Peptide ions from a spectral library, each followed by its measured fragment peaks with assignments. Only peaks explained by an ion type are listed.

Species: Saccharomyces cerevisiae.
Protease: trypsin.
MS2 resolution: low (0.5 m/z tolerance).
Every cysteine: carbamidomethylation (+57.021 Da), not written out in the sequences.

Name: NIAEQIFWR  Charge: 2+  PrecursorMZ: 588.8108
mz[200.18]=1462 "a2"
mz[211.15]=549 "b2-NH3"
mz[282.18]=496 "b3-NH3"
mz[299.21]=1899 "b3"
mz[428.25]=787 "b4"
mz[508.31]=3845 "y3"
mz[531.82]=543 "y8(2+)"
mz[556.31]=1039 "b5"
mz[579.84]=735 "prec-H2O(2+)"
mz[621.39]=1297 "y4"
mz[622.39]=642 "y4 isotope"
mz[749.44]=1528 "y5"
mz[750.44]=496 "y5 isotope"
mz[860.48]=668 "y6-H2O"
mz[878.49]=2522 "y6"
mz[879.49]=1251 "y6 isotope"
mz[949.53]=9999 "y7"
mz[950.54]=5927 "y7 isotope"
Confidence in the match: high, 99%

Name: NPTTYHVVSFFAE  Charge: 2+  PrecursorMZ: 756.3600
mz[366.20]=4953 "y3"
mz[513.27]=3095 "y4"
mz[573.82]=8471 "b10(2+)"
mz[600.32]=4882 "y5"
mz[647.36]=8886 "b11(2+)"
mz[682.87]=6684 "b12(2+)"
mz[813.42]=3532 "b7"
mz[912.50]=9999 "b8"
mz[913.50]=2605 "b8 isotope"
mz[982.52]=2715 "b9-NH3"
mz[999.53]=3952 "b9"
mz[1128.58]=2276 "b10-H2O"
mz[1129.60]=2495 "b10-NH3"
Confidence in the match: high, 99%